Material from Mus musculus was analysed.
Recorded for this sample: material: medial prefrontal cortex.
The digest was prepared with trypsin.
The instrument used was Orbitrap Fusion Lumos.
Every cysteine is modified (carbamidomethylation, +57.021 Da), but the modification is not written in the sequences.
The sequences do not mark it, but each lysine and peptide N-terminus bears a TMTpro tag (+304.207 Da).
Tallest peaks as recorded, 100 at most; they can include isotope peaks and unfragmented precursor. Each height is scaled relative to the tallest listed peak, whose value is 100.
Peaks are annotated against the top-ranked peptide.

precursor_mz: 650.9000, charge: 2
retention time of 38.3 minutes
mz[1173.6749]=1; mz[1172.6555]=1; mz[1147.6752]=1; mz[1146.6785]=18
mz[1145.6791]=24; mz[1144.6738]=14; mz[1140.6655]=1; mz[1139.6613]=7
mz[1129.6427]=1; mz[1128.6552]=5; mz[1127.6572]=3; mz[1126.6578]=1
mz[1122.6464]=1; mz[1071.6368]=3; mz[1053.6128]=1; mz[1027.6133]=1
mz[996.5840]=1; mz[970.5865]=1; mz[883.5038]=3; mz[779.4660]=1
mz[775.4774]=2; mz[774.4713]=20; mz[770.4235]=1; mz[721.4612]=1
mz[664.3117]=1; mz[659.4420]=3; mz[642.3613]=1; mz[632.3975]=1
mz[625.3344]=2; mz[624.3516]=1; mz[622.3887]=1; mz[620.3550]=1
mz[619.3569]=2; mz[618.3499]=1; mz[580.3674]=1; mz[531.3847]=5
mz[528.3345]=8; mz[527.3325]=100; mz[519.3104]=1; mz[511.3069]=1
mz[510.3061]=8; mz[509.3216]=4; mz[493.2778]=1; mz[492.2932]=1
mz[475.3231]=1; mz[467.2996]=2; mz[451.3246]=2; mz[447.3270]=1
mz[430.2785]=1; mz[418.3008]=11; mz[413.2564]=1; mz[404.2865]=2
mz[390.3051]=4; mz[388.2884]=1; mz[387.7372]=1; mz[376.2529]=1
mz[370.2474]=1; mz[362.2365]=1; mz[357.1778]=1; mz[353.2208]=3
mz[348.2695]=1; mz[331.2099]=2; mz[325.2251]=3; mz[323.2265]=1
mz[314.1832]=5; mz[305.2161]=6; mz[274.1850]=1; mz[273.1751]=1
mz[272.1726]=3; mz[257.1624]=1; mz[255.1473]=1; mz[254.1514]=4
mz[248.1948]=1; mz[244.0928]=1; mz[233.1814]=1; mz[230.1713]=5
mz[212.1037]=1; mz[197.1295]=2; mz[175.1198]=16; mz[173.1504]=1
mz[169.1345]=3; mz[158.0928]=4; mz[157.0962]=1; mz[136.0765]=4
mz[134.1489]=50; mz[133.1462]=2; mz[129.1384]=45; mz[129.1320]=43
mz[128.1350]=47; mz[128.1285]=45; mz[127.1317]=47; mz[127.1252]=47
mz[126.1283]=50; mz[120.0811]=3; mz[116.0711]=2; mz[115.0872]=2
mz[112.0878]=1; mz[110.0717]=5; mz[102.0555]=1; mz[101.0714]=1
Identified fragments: imm(Q) = 101.0714 | imm(R-NH3) = 112.0878 | reporter = 126.1283 | reporter = 127.1252 | reporter = 127.1317 | reporter = 128.1285 | reporter = 128.1350 | reporter = 129.1320 | reporter = 129.1384 | reporter = 133.1462 | reporter = 134.1489 | internal VG = 157.0962 | y1-NH3 = 158.0928 | internal PV-CO = 169.1345 | y1 = 175.1198 | internal PV = 197.1295 | internal QD = 244.0928 | internal PVG = 254.1514 | y2-NH3 = 257.1624 | y2 = 274.1850 | tag ion = 305.2161 | y3-NH3 = 314.1832 | y3 = 331.2099 | internal PVGV = 353.2208 | internal LQD = 357.1778 | a1 = 390.3051 | y4-NH3 = 413.2564 | b1 = 418.3008 | y4 = 430.2785 | y5-NH3 = 510.3061 | y5-NH3 isotope = 511.3069 | y5 = 527.3325 | y5 isotope = 528.3345 | b2 = 531.3847 | y6-H2O = 624.3516 | y6-NH3 = 625.3344 | y6 = 642.3613 | b3 = 659.4420 | y7 = 770.4235 | b4 = 774.4713 | b4 isotope = 775.4774 | y8 = 883.5038 | b6 = 970.5865 | b7 = 1027.6133
Peptide: LLQDPVGVR
Certainty: 99%
Runners-up: n/a
Modified residues: only the fixed ones | Formula: C52[13C]7H102N14[15N]2O16 | Calculated monoisotopic mass: 1299.7835 Da | Bond coverage: 8 of 8 | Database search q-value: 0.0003 | Precursor neutral mass: 1299.785 Da | Order taken from the database: none